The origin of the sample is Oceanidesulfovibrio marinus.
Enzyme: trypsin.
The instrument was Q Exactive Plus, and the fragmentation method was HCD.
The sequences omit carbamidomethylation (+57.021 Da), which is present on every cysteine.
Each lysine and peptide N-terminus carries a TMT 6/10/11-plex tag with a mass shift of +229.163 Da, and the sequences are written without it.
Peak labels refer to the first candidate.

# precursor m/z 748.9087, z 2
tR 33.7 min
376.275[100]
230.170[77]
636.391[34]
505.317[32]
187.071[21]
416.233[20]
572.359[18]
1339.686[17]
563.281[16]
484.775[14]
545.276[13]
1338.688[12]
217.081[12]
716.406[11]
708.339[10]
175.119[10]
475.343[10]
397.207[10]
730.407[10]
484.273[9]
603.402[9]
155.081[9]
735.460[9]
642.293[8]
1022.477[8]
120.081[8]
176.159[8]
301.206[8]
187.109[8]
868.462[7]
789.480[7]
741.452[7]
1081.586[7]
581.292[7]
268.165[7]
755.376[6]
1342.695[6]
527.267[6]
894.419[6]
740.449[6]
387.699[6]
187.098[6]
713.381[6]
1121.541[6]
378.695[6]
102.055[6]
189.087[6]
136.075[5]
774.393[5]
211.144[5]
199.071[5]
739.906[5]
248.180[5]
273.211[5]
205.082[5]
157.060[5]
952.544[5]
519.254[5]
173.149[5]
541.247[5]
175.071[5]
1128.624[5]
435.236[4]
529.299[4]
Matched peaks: y1 at 376.28, whole tag at 230.17, b2 at 416.23, b3 at 545.28, b4 at 708.34, y2 at 475.34, y3 at 603.40, b6 at 1022.48, b1 at 301.21, y4 at 789.48, y6 at 1081.59, b3-H2O at 527.27, b5 at 894.42, b7 at 1121.54, Imm-E at 102.06, Imm-Y at 136.08, p-H2O^2 at 739.91, a1 at 273.21, y5 at 952.54
Top hit: ADEYWQVK, 0.99
Elemental formula: C64[13C]8H107N13[15N]2O19 | Precursor mass error: -3.2 ppm | Intensity explained: 43% | Backbone bonds with an ion: 7 of 7 | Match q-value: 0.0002 | Stretches of unproven order: none